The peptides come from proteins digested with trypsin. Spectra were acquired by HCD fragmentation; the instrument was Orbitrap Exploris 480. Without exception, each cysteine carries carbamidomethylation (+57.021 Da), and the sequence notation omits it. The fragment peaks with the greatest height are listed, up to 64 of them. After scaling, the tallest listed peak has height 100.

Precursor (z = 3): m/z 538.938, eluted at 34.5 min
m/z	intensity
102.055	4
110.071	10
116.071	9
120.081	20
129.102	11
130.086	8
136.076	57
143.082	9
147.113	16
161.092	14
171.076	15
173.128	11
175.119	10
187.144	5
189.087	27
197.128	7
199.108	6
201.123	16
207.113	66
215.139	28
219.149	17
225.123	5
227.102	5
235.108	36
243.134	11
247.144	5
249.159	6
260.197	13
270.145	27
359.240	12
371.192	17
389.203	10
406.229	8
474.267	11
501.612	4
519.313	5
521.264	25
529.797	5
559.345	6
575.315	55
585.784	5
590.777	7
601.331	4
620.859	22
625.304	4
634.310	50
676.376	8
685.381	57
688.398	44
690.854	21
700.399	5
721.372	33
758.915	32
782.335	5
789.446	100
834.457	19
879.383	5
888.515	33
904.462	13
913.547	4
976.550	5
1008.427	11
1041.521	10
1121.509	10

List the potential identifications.
AYLPEHDTEGLEIK
Reliability: 99%

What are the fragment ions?
| m/z | ion |
|---|---|
| 102.06 | Imm-E |
| 110.07 | Imm-H |
| 129.10 | y1-H2O+ |
| 130.09 | y1-NH3+ |
| 136.08 | Imm-Y |
| 147.11 | y1+ |
| 199.11 | internal PE-CO |
| 207.11 | a2+ |
| 215.14 | internal LE-CO |
| 225.12 | internal LE-H2O |
| 227.10 | internal PE |
| 235.11 | b2+ |
| 243.13 | internal LE |
| 260.20 | y2+ |
| 521.26 | y9++ |
| 559.35 | y5+ |
| 585.78 | y10++ |
| 625.30 | y11-H2O++ |
| 634.31 | y11++ |
| 690.85 | y12++ |
| 904.46 | y8+ |
| 1041.52 | y9+ |

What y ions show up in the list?
y1, y2, y5, y8, y9, y10, y11 and y12.